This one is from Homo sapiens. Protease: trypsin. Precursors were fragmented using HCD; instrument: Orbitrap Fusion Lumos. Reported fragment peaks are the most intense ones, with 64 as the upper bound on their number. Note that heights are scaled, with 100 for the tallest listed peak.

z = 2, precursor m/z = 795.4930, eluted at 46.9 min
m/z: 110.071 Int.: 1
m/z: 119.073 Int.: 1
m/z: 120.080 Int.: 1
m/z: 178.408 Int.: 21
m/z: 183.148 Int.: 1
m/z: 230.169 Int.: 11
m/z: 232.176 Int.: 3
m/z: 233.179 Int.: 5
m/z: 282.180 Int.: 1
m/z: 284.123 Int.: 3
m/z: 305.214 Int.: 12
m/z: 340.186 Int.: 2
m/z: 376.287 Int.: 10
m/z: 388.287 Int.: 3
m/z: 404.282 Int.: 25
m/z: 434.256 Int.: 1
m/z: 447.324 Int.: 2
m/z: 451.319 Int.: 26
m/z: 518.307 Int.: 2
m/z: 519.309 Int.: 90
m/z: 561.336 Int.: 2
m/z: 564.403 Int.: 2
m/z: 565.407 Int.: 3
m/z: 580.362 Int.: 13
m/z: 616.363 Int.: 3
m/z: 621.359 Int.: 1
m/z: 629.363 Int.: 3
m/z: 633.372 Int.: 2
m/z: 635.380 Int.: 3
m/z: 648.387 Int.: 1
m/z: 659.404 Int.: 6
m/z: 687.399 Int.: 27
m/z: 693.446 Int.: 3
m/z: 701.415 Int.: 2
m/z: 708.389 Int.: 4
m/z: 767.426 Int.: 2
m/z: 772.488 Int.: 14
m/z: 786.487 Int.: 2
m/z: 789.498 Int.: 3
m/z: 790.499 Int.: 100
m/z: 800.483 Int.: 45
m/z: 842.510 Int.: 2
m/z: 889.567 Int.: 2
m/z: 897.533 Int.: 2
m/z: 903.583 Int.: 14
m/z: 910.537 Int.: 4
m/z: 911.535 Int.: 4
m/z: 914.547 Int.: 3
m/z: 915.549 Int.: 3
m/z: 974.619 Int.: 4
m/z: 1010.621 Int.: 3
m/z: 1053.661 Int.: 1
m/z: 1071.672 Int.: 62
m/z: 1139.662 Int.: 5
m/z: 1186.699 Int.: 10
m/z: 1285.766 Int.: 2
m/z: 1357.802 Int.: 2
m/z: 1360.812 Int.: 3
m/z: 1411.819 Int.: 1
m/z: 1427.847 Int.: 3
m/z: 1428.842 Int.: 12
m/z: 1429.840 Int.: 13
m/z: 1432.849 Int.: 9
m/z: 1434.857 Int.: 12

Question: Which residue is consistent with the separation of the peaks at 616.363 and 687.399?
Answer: Difference 71.036, in line with alanine (A) (residue mass 71.037).

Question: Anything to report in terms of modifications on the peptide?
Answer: Yep: a TMTpro tag on the N-terminus and a TMTpro tag on K9.

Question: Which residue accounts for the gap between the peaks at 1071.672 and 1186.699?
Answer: The gap equals 115.027 and corresponds to aspartate (D), which has a residue mass of 115.027.

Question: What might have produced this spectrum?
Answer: [TMTpro]-VDPALPLEK[TMTpro]
Conf.: confident, 99%

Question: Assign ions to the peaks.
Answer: y4 at 790.50 | b2 at 519.31 | y7 at 1071.67 | b5 at 800.48 | b4 at 687.40 | y1 at 451.32 | b1 at 404.28 | y5 at 903.58 | y4-18 at 772.49 | y2 at 580.36 | whole tag at 305.21 | a1 at 376.29 | y8 at 1186.70 | a4 at 659.40 | b8 at 1139.66 | y6 at 974.62 | b7 at 1010.62 | y3 at 693.45 | b3 at 616.36 | int DPA at 284.12 | int PLE at 340.19 | parent-18^2 at 786.49 | b6 at 897.53 | int PAL at 282.18 | y7-18 at 1053.66 | int PALPLE at 621.36

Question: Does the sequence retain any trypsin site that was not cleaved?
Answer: Zero.

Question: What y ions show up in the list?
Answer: y1, y2, y3, y4, y5, y6, y7 and y8.

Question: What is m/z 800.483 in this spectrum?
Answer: The ion at m/z 800.483 is b5, corresponding to the first 5 residues (VDPAL), charge 1+.

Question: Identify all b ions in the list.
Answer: b1, b2, b3, b4, b5, b6, b7 and b8.